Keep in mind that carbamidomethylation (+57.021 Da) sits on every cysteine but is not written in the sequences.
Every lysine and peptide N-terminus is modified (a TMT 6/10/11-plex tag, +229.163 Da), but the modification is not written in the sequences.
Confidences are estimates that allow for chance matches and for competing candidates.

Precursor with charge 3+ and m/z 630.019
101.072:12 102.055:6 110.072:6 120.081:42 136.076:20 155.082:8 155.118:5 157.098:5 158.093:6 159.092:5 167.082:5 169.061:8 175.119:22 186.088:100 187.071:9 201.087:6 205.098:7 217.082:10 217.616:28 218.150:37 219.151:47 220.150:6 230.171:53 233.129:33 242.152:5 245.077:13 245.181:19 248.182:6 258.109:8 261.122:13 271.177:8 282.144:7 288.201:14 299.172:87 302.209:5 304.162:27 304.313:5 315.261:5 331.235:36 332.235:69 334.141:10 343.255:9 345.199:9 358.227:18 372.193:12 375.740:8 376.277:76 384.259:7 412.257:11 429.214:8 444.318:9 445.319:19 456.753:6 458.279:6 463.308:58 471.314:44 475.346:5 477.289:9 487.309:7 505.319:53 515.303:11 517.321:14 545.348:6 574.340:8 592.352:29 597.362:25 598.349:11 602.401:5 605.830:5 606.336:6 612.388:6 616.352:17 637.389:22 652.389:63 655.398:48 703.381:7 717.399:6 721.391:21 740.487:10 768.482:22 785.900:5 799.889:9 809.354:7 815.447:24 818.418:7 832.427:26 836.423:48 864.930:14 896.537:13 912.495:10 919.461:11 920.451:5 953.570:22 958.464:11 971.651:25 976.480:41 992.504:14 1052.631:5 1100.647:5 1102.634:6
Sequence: QLPSLQGVDEESK
Probability correct: 99%
Intensity explained: 34%
Assignments: y1 +K = 376.277 | y2 +S = 463.308 | y3 +E = 592.352 | y4 +E = 721.391 | y5 +D = 836.423 | y7 +GV = 992.504 | b1 +Q = 358.227 | b2 +L = 471.314 | b4 +PS = 655.398 | b5 +L = 768.482 | b6 +Q = 896.537 | b7 +G = 953.570 | b8 +V = 1052.631 | y3-H2O = 574.340 | y4-H2O = 703.381 | y5-H2O = 818.418 | b4-H2O = 637.389 | a5 = 740.487 | internal-LQG = 299.172 | immonium Q = 101.072 | immonium E = 102.055 | tag ion = 230.171

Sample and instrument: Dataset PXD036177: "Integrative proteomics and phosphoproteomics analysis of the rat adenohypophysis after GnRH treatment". Sample: Rattus norvegicus. Experimental condition: material: adenohypophysis; multiplexed conditions: negative control and GnRH (gonadorelin) treated. The peptides result from digestion with trypsin. The mass spectrometer used was Q Exactive HF, with HCD as the fragmentation method.